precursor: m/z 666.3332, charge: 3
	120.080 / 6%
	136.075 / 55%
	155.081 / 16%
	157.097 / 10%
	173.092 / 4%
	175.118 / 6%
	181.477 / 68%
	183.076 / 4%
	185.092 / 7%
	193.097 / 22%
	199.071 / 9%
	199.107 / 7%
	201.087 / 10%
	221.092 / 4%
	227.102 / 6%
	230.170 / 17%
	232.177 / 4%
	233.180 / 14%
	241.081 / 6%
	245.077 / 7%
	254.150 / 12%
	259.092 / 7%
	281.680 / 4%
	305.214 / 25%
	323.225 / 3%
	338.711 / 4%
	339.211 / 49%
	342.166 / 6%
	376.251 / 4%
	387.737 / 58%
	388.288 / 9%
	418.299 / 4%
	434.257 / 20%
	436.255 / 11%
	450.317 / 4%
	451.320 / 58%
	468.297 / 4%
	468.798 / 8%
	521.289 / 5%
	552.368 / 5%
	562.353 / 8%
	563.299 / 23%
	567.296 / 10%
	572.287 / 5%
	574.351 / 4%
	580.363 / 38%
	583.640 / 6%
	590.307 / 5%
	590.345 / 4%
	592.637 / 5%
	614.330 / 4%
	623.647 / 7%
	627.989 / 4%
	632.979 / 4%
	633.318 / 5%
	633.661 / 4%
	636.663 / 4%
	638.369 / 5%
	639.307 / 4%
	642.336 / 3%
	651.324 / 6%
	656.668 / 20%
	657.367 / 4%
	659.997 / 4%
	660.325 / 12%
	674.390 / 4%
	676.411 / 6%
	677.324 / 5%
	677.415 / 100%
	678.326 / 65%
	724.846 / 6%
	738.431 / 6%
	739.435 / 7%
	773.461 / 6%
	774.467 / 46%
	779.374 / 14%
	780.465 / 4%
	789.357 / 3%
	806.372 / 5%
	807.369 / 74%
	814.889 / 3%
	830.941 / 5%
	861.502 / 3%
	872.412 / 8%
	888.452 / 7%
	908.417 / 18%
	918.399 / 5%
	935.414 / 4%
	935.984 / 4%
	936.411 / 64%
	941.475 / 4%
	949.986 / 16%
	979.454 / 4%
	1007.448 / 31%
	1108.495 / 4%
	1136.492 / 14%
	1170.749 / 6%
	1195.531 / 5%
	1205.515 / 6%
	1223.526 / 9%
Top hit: (+304.21)-EEDEEAESPPEK(+304.21)
Match confidence: 99%
Modifications: a TMTpro tag on the N-terminus and a TMTpro tag on K12
Molecular formula: C72[13C]14H135N15[15N]4O34
Monoisotopic mass: 1995.9770 Da
Intensity explained: 61%
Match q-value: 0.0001
From protein: Nuclear ubiquitous casein and cyclin-dependent kinase substrate 1 (Nucks1, Q80XU3)
Residues: 207-218
Protein's organism: Mus musculus
Order not shown by the fragments: none
Fragment assignments: internal SP-CO (157.097) | internal EA-CO (173.092) | internal EA-H2O (183.076) | internal SP (185.092) | internal PE-CO (199.107) | internal EA (201.087) | internal PE (227.102) | internal EE-H2O (241.081) | internal ED (245.077) | internal EE (259.092) | y2-H2O^2 (281.680) | intact tag (305.214) | y3^2 (339.211) | y4^2 (387.737) | b1 (434.257) | y1 (451.320) | y2-H2O (562.353) | b2 (563.299) | y2 (580.363) | y9-H2O^2 (651.324) | y3 (677.415) | b3 (678.326) | y4 (774.467) | a4 (779.374) | b4-H2O (789.357) | b4 (807.369) | y5 (861.502) | a5 (908.417) | b5-H2O (918.399) | b5 (936.411) | a6 (979.454) | b6 (1007.448) | a7 (1108.495) | b7 (1136.492) | a8 (1195.531) | b8-H2O (1205.515) | b8 (1223.526)

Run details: Species in the dataset: Homo sapiens and Mus musculus. Recorded for this sample: run type: fraction series; material: hippocampus; tmt channels: wild type and Crbn knockout mice (4 each); fraction: 7. Digestion of the proteins employed trypsin. Fragmentation was carried out by HCD, with Orbitrap Eclipse as the instrument.